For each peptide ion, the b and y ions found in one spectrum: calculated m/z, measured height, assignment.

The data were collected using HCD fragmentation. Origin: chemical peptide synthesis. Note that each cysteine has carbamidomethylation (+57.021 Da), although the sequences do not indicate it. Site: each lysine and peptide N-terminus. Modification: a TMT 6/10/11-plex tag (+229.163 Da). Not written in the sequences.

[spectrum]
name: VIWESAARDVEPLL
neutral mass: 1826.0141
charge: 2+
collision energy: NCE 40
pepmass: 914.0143
245.1860		100 <y2>,
329.2386		1000 <b1>,
342.2387		110 <y3>,
442.3227		480 <b2>,
628.4020		140 <b3>,
629.3431		170 <b9++>,
743.3986		110 <b11++>,
757.4446		180 <b4>,
844.4766		130 <b5>,
915.5137		100 <b6>,
983.5520		40 <y9>,
986.5508		50 <b7>,
1070.5841		80 <y10>,
1199.6266		70 <y11>,
1385.7059		110 <y12>,
1498.7900		50 <y13>

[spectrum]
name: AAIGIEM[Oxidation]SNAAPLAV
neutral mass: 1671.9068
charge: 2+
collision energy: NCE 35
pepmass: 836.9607
118.0863		32 <y1>,
189.1234		137 <y2>,
301.2073		147 <b1>,
302.2074		116 <y3>,
372.2444		337 <b2>,
399.2602		800 <y4>,
470.2973		63 <y5>,
485.3285		558 <b3>,
542.3500		621 <b4>,
655.4340		1000 <b5>,
784.4766		768 <b6>,
931.5120		158 <b7>,
1018.5441		63 <b8>,
1132.5870		158 <b9>,
1203.6241		242 <b10>,
1274.6613		210 <b11>

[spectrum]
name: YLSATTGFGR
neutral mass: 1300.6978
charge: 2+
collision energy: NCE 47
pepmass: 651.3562
175.1190		730 <y1>,
232.1404		190 <y2>,
379.2088		90 <y3>,
393.2336		1000 <b1>,
436.2303		180 <y4>,
506.3176		590 <b2>,
537.2780		160 <y5>,
593.3496		760 <b3>,
638.3256		60 <y6>,
664.3867		490 <b4>,
709.3628		70 <y7>,
765.4344		170 <b5>,
796.3948		160 <y8>,
909.4789		110 <y9>,
923.5035		60 <b7>

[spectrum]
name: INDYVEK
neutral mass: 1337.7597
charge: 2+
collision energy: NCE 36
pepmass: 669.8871
343.2543		350 <b1>,
376.2757		460 <y1>,
457.2972		180 <b2>,
505.3183		330 <y2>,
572.3242		1000 <b3>,
604.3867		230 <y3>,
735.3875		290 <b4>,
767.4501		590 <y4>,
834.4559		260 <b5>,
882.4770		110 <y5>,
963.4985		260 <b6>,
996.5200		470 <y6>

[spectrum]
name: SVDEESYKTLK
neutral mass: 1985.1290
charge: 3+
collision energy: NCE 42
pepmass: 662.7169
317.2022		880 <b1>,
376.2757		1000 <y1>,
416.2707		320 <b2>,
474.3363		130 <y4++>,
489.3598		400 <y2>,
531.2976		980 <b3>,
555.8680		100 <y5++>,
590.4075		480 <y3>,
599.3840		180 <y6++>,
660.3402		280 <b4>,
663.9053		50 <y7++>,
698.8716		110 <b8++>,
728.4266		160 <y8++>,
749.3955		60 <b9++>,
785.9401		70 <y9++>,
789.3828		280 <b5>,
805.9375		40 <b10++>,
835.4743		30 <y10++>,
876.4148		170 <b6>,
947.6653		40 <y4>,
1039.4781		70 <b7>,
1110.7288		20 <y5>,
1197.7607		20 <y6>

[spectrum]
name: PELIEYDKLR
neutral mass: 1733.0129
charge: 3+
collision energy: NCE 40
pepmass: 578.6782
175.1190		740 <y1>,
288.2030		80 <y2>,
323.2341		1000 <y3++>,
380.7476		70 <y4++>,
456.2656		670 <b2>,
462.2792		540 <y5++>,
526.8005		60 <y6++>,
583.3425		80 <y7++>,
639.8846		220 <y8++>,
645.4609		170 <y3>,
682.4337		360 <b4>,
704.4059		80 <y9++>,
723.9159		210 <b8++>,
760.4879		60 <y4>,
780.4579		280 <b9++>,
811.4763		320 <b5>,
923.5512		100 <y5>,
974.5396		30 <b6>,
1052.5938		150 <y6>,
1089.5665		150 <b7>,
1165.6779		80 <y7>,
1278.7620		40 <y8>,
1407.8044		40 <y9>

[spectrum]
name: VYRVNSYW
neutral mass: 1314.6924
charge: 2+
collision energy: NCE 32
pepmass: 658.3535
205.0972		620 <y1>,
329.2386		380 <b1>,
368.1605		310 <y2>,
374.2394		40 <b4++>,
431.2608		280 <b5++>,
474.7769		580 <b6++>,
492.3019		160 <b2>,
556.3085		1000 <b7++>,
648.4031		100 <b3>,
747.4715		60 <b4>,
824.4050		90 <y6>,
861.5144		90 <b5>,
948.5464		180 <b6>,
987.4683		520 <y7>,
1111.6097		240 <b7>